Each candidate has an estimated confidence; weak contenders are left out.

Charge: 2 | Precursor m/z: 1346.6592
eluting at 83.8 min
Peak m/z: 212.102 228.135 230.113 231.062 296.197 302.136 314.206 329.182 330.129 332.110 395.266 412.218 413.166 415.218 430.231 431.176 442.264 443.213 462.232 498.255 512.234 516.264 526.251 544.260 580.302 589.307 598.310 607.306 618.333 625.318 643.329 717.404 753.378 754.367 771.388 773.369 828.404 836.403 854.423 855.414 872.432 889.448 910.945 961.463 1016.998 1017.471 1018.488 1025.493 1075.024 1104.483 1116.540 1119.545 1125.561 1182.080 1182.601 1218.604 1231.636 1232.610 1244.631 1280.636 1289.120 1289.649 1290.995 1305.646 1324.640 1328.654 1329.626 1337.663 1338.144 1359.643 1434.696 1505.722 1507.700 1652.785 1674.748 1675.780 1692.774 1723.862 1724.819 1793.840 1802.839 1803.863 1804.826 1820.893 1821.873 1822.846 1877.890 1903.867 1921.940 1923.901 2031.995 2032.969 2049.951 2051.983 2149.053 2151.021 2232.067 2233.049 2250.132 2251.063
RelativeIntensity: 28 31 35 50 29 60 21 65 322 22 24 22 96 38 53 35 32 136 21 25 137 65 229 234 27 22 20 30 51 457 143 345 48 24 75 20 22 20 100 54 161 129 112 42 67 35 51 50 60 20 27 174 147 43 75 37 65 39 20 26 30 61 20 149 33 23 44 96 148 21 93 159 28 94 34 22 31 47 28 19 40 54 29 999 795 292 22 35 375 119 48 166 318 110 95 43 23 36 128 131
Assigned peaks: internal QT-H2O 212.102 | internal VQ 228.135 | internal QT 230.113 | b2 231.062 | internal VIT-H2O 296.197 | a3 302.136 | internal VIT 314.206 | internal TVQ 329.182 | b3 330.129 | a4 415.218 | internal TVQT 430.231 | internal ITVQ 442.264 | b4 443.213 | y3 462.232 | a5 516.264 | b5-H2O 526.251 | b5 544.260 | y4 618.333 | b6-H2O 625.318 | b6 643.329 | y5 717.404 | y13++ 753.378 | b7-NH3 754.367 | b7 771.388 | b8-H2O 854.423 | b8-NH3 855.414 | b8 872.432 | y7 889.448 | y16++ 910.945 | y17++ 961.463 | y18-NH3++ 1016.998 | y8 1018.488 | y18++ 1025.493 | y19++ 1075.024 | y20-H2O++ 1116.540 | y9 1119.545 | y20++ 1125.561 | y21++ 1182.080 | y10 1218.604 | y22++ 1231.636 | y23-NH3++ 1280.636 | y23++ 1289.120 | y11 1305.646 | prec-H2O++ 1337.663 | prec-NH3++ 1338.144 | y12 1434.696 | y13 1505.722 | y14 1652.785 | y15 1723.862 | y16-H2O 1802.839 | b17 1803.863 | y16 1820.893 | y17 1921.940 | y18-H2O 2031.995 | y18-NH3 2032.969 | y18 2049.951 | y19 2149.053 | y20-H2O 2232.067 | y20-NH3 2233.049 | y20 2250.132
Match: N[Deamidated]DVITVQTPAFAESVTEGDVRWEK
Confidence: confident, 99%
Chemical formula: C118H182N30O42 | Monoisotopic mass: 2691.3028 Da | Error: +0.4 ppm | Backbone bonds with an ion: 20 of 23 | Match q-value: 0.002 | Protein's organism: Mus musculus | Measured neutral mass: 2691.304 Da

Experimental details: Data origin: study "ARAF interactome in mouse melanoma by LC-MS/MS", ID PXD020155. Source species: Mus musculus. The sample: strain: NRAS-mutated mouse melanoma cells; material: cultured melanoma cells; medium: HAM F-12 with 10% fetal bovine serum; extract: anti-ARAF immunoprecipitation, on-bead tryptic digest. Protease for the digest: trypsin. Acquisition details: instrument Q Exactive HF-X, fragmentation HCD.